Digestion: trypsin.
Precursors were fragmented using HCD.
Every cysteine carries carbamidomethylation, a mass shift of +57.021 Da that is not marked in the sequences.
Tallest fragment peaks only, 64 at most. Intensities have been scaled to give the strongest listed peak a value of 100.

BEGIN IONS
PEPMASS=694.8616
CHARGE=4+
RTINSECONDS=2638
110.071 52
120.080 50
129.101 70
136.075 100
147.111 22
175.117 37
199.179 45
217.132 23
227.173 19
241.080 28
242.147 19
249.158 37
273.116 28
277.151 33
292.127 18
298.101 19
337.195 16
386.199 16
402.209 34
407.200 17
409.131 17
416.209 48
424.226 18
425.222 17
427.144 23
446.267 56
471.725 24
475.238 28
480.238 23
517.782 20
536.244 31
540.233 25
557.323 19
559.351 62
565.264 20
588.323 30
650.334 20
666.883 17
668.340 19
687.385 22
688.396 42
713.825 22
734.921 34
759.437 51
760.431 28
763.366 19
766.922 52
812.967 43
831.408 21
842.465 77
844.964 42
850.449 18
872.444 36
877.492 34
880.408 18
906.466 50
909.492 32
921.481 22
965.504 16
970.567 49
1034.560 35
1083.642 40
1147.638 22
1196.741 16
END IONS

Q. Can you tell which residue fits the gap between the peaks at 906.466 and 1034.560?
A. That is a gap of 128.094, so it matches lysine (K) (residue mass 128.095).

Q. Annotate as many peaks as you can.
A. y1 +R = 175.117 | y4 +GLT = 446.267 | y5 +L = 559.351 | y6 +E = 688.396 | y7 +A = 759.437 | y8 +M(ox) = 906.466 | y9 +K = 1034.560 | y9++ = 517.782 | y10 +L = 1147.638 | y14++ = 766.922 | y16++ +GV = 844.964 | y17++ +E = 909.492 | b3 +KAH = 337.195 | b4 +S = 424.226 | b6 +PF = 668.340 | b7 +Y = 831.408 | b7++ = 416.209 | b8++ +Q = 480.238 | y8-CH4SO = 842.465 | y10-CH4SO = 1083.642 | y14-CH4SO++ = 734.921 | y16-CH4SO++ = 812.967 | y17-CH4SO++ = 877.492 | b4-NH3 = 407.200 | b6-H2O = 650.334 | b8-NH3++ = 471.725 | b9-NH3++ = 536.244 | int(LL-CO) = 199.179 | int(LL) = 227.173 | int(SNA) = 273.116 | int(YQ) = 292.127 | int(SNAL) = 386.199 | H immonium = 110.071 | F immonium = 120.080 | Y immonium = 136.075

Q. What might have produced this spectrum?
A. KAHSPFYQEGVSNALLKM(ox)AELGLTR
P(correct): 0.99